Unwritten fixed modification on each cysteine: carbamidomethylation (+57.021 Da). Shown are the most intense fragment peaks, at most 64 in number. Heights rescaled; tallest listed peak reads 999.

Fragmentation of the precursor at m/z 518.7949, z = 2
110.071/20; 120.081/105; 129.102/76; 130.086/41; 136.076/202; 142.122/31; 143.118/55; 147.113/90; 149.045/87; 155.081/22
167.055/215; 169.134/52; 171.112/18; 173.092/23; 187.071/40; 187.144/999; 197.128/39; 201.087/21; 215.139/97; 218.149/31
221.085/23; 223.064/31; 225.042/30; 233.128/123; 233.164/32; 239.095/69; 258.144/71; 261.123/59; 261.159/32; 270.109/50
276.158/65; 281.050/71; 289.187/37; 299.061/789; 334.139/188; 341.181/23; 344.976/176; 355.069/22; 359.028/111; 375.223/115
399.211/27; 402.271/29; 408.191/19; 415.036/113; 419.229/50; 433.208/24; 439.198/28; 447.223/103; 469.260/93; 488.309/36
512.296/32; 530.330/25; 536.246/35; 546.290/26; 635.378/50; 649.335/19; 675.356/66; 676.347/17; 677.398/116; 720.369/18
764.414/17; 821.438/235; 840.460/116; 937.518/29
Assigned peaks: [(120.081, "imm(F)"), (129.102, "y1-H2O"), (130.086, "y1-NH3"), (136.076, "imm(Y)"), (147.113, "y1"), (169.134, "a2"), (197.128, "b2"), (218.149, "y2"), (289.187, "y3"), (402.271, "y4"), (469.260, "y8++"), (530.330, "y5"), (677.398, "y6"), (840.460, "y7"), (937.518, "y8")]
Ranking: {"VPYFQIAAK": "99%"}
Modified residues: none
Molecular formula: C51H77N11O12
Backbone bonds with an ion: 8 of 8
Stretches of unproven order: none

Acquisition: Peptides were produced with trypsin as the protease. The fragmentation method was HCD, and the measurements were made on Q Exactive.